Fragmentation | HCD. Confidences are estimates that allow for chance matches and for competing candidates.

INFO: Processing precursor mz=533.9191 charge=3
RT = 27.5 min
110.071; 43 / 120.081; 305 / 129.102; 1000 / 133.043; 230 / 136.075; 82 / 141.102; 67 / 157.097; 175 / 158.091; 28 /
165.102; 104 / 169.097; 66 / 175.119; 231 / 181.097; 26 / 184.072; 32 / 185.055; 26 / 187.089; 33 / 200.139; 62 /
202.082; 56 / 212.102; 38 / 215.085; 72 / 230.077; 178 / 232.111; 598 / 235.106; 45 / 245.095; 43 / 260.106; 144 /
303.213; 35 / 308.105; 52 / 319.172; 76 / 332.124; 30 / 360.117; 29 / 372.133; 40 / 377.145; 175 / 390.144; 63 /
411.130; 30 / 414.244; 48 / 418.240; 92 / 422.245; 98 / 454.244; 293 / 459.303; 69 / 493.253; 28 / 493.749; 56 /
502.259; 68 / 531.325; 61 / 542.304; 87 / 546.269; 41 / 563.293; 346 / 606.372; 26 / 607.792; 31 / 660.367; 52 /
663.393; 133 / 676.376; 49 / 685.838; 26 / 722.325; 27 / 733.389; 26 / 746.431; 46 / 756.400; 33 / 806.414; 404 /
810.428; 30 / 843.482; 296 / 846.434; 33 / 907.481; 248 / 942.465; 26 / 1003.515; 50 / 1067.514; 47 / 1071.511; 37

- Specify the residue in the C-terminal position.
  The residue is arginine (R).

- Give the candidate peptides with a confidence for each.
  - GVNDFC(+57.02)PM(+15.99)GFGVKR (prob. 0.99)

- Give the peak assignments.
  175.119 y1 +R, 303.213 y2 +K, 459.303 y4 +GV, 606.372 y5 +F, 663.393 y6 +G, 810.428 y7 +M(+15.99), 907.481 y8 +P, 454.244 y8^2+, 1067.514 y9 +C(+57.02), 607.792 y10^2+ +F, 722.325 y12^2+ +ND, 157.097 b2 +GV, 158.091 y1-NH3, 746.431 y7-CH4SO, 843.482 y8-CH4SO, 422.245 y8-CH4SO^2+, 1003.515 y9-CH4SO, 129.102 a2, 377.145 internal-NDF, 120.081 Imm-F, 133.043 Imm-C(cam)

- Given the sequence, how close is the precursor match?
  The computed m/z is 533.9184; the error is therefore +1.3 ppm.

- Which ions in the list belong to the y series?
  y1, y2, y4, y5, y6, y7, y8, y9, y10 and y12.